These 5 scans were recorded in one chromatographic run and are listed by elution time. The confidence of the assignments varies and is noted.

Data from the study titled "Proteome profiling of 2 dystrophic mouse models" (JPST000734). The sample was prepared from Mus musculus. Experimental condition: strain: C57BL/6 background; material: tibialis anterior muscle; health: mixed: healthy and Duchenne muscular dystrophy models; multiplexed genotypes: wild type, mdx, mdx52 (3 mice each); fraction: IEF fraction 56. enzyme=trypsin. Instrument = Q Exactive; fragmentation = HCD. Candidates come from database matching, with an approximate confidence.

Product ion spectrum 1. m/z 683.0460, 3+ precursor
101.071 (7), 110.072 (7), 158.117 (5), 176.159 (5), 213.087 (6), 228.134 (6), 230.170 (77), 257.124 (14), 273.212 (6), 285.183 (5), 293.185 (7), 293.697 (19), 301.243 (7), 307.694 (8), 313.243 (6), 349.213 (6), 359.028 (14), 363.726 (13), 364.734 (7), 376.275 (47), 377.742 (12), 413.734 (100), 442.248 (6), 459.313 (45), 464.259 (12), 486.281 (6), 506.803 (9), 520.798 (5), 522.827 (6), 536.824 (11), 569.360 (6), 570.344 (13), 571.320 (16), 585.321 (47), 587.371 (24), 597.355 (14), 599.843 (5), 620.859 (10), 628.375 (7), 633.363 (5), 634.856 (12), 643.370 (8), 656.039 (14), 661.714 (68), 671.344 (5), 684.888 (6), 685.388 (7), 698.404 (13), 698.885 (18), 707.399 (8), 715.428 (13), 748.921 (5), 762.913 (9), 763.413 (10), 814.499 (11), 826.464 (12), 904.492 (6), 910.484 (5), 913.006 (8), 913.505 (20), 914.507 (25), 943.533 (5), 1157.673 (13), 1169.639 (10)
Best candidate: [TMT6plex]-RK[Succinyl]PDTIEVQQM[Oxidation]K[TMT6plex] - very low
Measured neutral mass: 2046.116 Da
Peaks accounted for: 376.275 y1, 307.694 b2^2, 826.464 b4, 413.734 b4^2, 464.259 b5^2, 520.798 b6^2, 1169.639 b7, 585.321 b7^2, 634.856 b8^2, 698.885 b9^2, 762.913 b10^2, 459.313 y2-CH4SO, 587.371 y3-CH4SO, 633.363 y3-H2O, 715.428 y4-CH4SO, 814.499 y5-CH4SO, 1157.673 y8-CH4SO, 597.355 b2-NH3, 910.484 b5-NH3, 661.714 precursor-CH4SO^3, 101.071 Imm-Q, 230.170 whole tag, 763.413 b10^2+i

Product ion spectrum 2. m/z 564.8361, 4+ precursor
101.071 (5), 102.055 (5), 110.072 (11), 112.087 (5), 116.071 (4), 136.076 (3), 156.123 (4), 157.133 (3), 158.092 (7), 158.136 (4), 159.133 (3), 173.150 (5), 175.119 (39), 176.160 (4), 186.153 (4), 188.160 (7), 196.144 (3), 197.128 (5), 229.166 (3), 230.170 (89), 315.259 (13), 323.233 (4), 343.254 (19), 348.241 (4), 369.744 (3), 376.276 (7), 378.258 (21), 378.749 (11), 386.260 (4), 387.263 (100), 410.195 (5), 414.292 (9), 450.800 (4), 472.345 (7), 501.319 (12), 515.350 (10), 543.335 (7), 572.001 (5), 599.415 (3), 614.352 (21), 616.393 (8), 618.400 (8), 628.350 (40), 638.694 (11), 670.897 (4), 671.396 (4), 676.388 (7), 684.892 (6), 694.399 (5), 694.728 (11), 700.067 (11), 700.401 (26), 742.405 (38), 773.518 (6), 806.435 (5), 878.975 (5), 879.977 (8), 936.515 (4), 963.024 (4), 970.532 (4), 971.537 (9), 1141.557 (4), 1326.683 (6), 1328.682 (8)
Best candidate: [TMT6plex]-IAEK[TMT6plex]D[Dehydrated]EEIDQLK[TMT6plex]R - moderate; [TMT6plex]-IAEK[TMT6plex]DE[Dehydrated]EIDQLK[TMT6plex]R - very low; [TMT6plex]-IAEK[TMT6plex]DEE[Dehydrated]IDQLK[TMT6plex]R - very low
Too few site-determining ions to place the modification firmly.
Measured neutral mass: 2255.315 Da
Peaks accounted for (first sequence): 175.119 y1, 323.233 y3^2, 773.518 y4, 387.263 y4^2, 501.319 y6^2, 572.001 y10^3, 638.694 y12^3, 343.254 b1, 414.292 b2, 543.335 b3, 450.800 b4^2, 628.350 b7^2, 684.892 b8^2, 742.405 b9^2, 806.435 b10^2, 158.092 y1-NH3, 515.350 y2-NH3, 378.749 y4-NH3^2, 315.259 a1, 101.071 Imm-Q, 102.055 Imm-E, 112.087 Imm-R-NH3, 230.170 whole tag

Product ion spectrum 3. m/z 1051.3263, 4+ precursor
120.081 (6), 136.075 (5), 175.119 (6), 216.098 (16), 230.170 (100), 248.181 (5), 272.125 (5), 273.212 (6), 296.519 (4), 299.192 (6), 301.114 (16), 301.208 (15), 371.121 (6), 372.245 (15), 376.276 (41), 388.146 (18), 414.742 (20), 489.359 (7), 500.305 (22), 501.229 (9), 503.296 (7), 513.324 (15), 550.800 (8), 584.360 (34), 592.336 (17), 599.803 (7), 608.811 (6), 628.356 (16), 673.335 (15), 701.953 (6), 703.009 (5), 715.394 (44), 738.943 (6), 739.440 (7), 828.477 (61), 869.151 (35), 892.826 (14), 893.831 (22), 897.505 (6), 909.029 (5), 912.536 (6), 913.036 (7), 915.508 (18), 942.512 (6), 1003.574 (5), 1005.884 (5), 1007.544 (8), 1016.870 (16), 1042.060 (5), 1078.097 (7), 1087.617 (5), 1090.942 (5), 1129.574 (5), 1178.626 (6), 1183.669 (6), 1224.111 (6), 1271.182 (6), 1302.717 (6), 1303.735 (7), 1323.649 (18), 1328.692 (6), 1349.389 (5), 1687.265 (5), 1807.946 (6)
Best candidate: [TMT6plex]-AAQSQLSQGDLVVAIDGVNTDTM[Oxidation]THLEAQNK[TMT6plex]IK[TMT6plex] as its M+3 isotope - moderate
Measured neutral mass: 4201.276 Da (M+3 peak)
Peaks accounted for: 376.276 y1, 489.359 y2, 301.208 b1, 372.245 b2, 500.305 b3, 715.394 b5, 828.477 b6, 915.508 b7, 1328.692 b11, 897.505 b7-H2O, 273.212 a1, 272.125 int DGV, 301.114 int QGD, 388.146 int SQGD, 230.170 whole tag

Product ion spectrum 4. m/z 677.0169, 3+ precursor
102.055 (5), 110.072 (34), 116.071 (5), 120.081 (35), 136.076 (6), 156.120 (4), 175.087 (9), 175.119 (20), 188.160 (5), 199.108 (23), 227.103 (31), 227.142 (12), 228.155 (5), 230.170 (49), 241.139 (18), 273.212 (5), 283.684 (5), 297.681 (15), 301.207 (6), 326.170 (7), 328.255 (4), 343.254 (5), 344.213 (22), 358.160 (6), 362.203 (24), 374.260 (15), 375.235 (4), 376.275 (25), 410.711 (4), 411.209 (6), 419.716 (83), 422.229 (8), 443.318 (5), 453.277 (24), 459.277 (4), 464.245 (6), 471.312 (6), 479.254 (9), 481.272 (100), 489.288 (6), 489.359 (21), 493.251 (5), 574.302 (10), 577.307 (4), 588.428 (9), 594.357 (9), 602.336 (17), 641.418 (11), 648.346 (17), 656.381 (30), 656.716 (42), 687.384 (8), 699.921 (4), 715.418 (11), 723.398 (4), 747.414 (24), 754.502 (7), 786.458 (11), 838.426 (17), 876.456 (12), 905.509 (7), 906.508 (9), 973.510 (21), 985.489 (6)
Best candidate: [TMT6plex]-NHIEDFAPEVAW[Oxidation]VTR - moderate
Measured neutral mass: 2028.029 Da
Peaks accounted for: 175.119 y1, 375.235 y3, 577.307 y4, 648.346 y5, 747.414 y6, 876.456 y7, 973.510 y8, 344.213 b1, 481.272 b2, 241.139 b2^2, 594.357 b3, 297.681 b3^2, 723.398 b4, 362.203 b4^2, 838.426 b5, 419.716 b5^2, 985.489 b6, 493.251 b6^2, 464.245 b2-NH3, 410.711 b5-H2O^2, 453.277 a2, 199.108 int PE-CO, 227.103 int PE, 326.170 int PEV, 358.160 int IED, 102.055 Imm-E, 110.072 Imm-H, 120.081 Imm-F, 230.170 whole tag

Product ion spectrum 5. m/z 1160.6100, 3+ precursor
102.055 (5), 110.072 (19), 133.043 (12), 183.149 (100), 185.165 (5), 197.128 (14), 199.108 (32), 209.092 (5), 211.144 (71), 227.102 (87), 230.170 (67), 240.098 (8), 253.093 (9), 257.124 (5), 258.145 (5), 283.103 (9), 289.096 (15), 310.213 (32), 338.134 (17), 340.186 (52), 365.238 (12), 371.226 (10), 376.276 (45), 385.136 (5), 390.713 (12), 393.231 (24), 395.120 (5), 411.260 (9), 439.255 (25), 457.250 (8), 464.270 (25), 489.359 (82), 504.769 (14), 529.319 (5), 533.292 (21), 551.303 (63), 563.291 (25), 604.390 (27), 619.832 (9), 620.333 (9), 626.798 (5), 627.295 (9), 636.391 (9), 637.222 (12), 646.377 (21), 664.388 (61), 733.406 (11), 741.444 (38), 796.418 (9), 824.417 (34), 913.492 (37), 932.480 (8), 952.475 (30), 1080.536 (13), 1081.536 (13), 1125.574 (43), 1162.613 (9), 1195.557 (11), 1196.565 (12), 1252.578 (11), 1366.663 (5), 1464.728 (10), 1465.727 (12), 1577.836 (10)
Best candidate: [TMT6plex]-YASIC[Carbamidomethyl]QQN[Deamidated]GIVPIVEPEILPDGDHDLK[TMT6plex] - very high
Calculated mass: 3478.8060 Da | Bonds covered: 18 of 26 | Measured neutral mass: 3478.808 Da
Peaks accounted for: 376.276 y1, 489.359 y2, 604.390 y3, 741.444 y4, 371.226 y4^2, 913.492 y6, 457.250 y6^2, 1125.574 y8, 563.291 y8^2, 619.832 y9^2, 1577.836 y12, 393.231 b1, 464.270 b2, 551.303 b3, 664.388 b4, 824.417 b5, 952.475 b6, 1080.536 b7, 1195.557 b8, 1252.578 b9, 1464.728 b11, 533.292 b3-H2O, 646.377 b4-H2O, 365.238 a1, 636.391 a4, 796.418 a5, 183.149 int PI-CO, 197.128 int VP, 199.108 int EP-CO, 209.092 int EP-H2O, 211.144 int PI, 227.102 int EP, 253.093 int DH, 257.124 int QQ, 289.096 int C[Carbamidomethyl]Q, 310.213 int IVP, 340.186 int PEI, 385.136 int PDGD, 439.255 int PIVE, 637.222 int PDGDHD, 102.055 Imm-E, 110.072 Imm-H, 133.043 Imm-C(cam), 230.170 whole tag, 620.333 y9^2+i, 1081.536 b7+i, 1196.565 b8+i, 1465.727 b11+i